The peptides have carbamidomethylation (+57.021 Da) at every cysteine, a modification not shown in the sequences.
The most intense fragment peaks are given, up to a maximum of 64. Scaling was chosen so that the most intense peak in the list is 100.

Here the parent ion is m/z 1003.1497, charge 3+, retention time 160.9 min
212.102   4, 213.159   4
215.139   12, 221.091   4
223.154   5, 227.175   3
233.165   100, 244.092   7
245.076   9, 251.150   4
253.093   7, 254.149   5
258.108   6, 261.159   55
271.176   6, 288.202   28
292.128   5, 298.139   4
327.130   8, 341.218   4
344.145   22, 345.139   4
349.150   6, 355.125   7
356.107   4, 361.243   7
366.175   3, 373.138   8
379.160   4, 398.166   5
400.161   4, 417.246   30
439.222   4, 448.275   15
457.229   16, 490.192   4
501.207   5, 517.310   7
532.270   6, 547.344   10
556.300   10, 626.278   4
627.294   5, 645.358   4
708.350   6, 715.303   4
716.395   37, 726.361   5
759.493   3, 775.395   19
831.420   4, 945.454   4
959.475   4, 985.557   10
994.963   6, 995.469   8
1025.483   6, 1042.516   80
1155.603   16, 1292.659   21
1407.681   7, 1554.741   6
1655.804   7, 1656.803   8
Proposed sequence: FLLTGEGYQEDVTFDHLPNDALDELR
Match probability: 99%
Molecular formula: C134H199N33O46 | Precursor error: +0.9 ppm | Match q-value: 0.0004 | Protein match: Uncharacterized protein (CHLRE_01g025400v5, A0A2K3E6E5) | Location: 3453-3478 | Protein's organism: Chlamydomonas reinhardtii | Observed mass: 3006.427 Da | Stretches of unproven order: F1-L2, L3-V12, L25-R26
Peak annotations: PN internal at 212.102; LT internal at 215.139; GY internal at 221.091; HL-28 internal at 223.154; LL internal at 227.175; a2 at 233.165; GEG internal at 244.092; ED internal at 245.076; HL internal at 251.150; DH internal at 253.093; QE internal at 258.108; b2 at 261.159; y2-17 at 271.176; y2 at 288.202; YQ internal at 292.128; PND internal at 327.130; EDV internal at 344.145; TGEG internal at 345.139; GYQ internal at 349.150; QED-18 internal at 355.125; DHL internal at 366.175; QED internal at 373.138; PNDA internal at 398.166; FDH internal at 400.161; y3 at 417.246; TFDH internal at 501.207; y4 at 532.270; PNDALD internal at 626.278; y5 at 645.358; y6 at 716.395; y7 at 831.420; y8 at 945.454; y9-17 at 1025.483; y9 at 1042.516; y10 at 1155.603; y11 at 1292.659; y12 at 1407.681; y13 at 1554.741; y14 at 1655.804; y14 isotope at 1656.803

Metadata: Sample species: Chlamydomonas reinhardtii. Sample details: strain: M32; genotype: wild type; material: isolated cilia. Digestion: trypsin. Measured on Q Exactive HF (HCD).